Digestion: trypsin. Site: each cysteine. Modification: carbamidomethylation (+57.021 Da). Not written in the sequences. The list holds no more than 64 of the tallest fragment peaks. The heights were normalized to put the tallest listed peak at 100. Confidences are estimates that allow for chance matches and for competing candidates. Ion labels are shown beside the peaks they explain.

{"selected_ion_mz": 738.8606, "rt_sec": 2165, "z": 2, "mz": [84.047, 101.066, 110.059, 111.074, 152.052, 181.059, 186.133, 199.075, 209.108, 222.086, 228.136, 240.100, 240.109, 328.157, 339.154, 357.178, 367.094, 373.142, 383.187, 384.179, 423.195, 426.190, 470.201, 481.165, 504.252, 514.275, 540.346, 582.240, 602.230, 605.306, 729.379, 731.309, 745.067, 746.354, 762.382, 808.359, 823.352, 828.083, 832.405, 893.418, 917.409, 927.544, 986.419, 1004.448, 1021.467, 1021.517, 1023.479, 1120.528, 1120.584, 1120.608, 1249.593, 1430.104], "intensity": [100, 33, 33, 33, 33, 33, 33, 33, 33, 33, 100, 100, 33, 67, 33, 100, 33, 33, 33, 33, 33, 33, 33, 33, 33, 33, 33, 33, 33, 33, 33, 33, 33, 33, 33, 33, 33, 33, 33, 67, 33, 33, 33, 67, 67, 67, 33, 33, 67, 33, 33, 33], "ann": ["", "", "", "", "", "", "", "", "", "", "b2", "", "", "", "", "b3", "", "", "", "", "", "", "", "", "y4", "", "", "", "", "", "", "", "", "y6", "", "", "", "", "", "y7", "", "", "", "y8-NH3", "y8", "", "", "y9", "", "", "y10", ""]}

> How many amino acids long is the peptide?
Residue count: 12.

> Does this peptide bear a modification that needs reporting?
None.

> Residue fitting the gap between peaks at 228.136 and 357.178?
The residue mass of glutamate (E) is 129.043, which matches the gap of 129.042.

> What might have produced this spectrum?
NLEVQFNQSQNR
Reliability: very strong, 99%

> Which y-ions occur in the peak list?
y4, y6, y7, y8, y9 and y10.

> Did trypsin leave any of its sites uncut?
Zero missed sites.

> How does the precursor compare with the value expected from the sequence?
From the calculated m/z, 738.8631, an error of -3.4 ppm follows.